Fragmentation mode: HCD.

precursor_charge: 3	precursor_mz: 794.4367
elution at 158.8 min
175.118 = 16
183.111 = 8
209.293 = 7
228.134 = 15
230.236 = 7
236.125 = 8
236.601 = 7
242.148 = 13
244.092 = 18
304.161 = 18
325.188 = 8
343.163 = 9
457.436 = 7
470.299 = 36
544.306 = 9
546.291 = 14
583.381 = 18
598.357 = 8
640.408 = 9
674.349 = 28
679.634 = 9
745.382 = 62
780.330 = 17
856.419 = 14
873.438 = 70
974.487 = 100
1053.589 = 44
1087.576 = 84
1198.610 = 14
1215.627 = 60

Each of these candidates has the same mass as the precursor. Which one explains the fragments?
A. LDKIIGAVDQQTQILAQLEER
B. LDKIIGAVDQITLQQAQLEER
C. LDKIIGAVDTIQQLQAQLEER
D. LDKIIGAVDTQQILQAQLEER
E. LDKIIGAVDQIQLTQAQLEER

E
Matches among the b and y ions: 9 for A, 11 for B, 9 for C, 9 for D and 13 for E.

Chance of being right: 0.99
Annotated peaks: 974.487 -> y8, 1087.576 -> y9, 873.438 -> y7, 745.382 -> y6, 1215.627 -> y10, 1053.589 -> b10, 470.299 -> b4, 674.349 -> y5, 244.092 -> int(DQ), 304.161 -> y2, 583.381 -> b5, 175.118 -> y1, 228.134 -> int(GAV), 1198.610 -> y10-NH3, 546.291 -> y4, 856.419 -> y7-NH3, 242.148 -> int(QI), 640.408 -> b6, 343.163 -> int(VDQ)